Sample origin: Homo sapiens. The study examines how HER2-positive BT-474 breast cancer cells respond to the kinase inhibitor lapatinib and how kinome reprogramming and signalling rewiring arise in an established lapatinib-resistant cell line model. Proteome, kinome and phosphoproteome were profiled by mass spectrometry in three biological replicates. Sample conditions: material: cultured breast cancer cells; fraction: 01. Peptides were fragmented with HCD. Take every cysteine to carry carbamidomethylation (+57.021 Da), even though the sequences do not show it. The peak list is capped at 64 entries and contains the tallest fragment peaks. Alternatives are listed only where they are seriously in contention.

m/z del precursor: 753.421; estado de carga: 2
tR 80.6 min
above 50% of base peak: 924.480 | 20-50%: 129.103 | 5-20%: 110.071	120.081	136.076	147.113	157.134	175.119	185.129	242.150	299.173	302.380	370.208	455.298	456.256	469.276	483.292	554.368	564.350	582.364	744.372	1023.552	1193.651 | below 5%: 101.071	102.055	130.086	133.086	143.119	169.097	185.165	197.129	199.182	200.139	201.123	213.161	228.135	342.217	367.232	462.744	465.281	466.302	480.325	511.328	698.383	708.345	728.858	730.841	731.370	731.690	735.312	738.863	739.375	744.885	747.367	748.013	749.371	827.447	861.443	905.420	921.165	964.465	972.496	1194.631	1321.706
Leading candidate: ALGAGLVPEELPPSR
Confidence: high, 99%
Could also be: none
Elemental formula: C67H112N18O21
Calculated mass: 1504.8249 Da
Source protein: Serine/threonine-protein kinase MRCK gamma (CDC42BPG, Q6DT37)
Position in protein: 1259-1273
Peaks accounted for:
175.12  y1
456.26  y4
698.38  y6
924.48  y8
462.74  y8++
1023.55  y9
1193.65  y11
1321.71  y13
185.13  b2
242.15  b3
370.21  b5
483.29  b6
582.36  b7
465.28  b6-H2O
564.35  b7-H2O
157.13  a2
342.22  a5
455.30  a6
554.37  a7
185.17  LV-CO internal
197.13  VP internal
213.16  LV internal
299.17  LGAG internal
367.23  GLVP internal
102.06  immonium E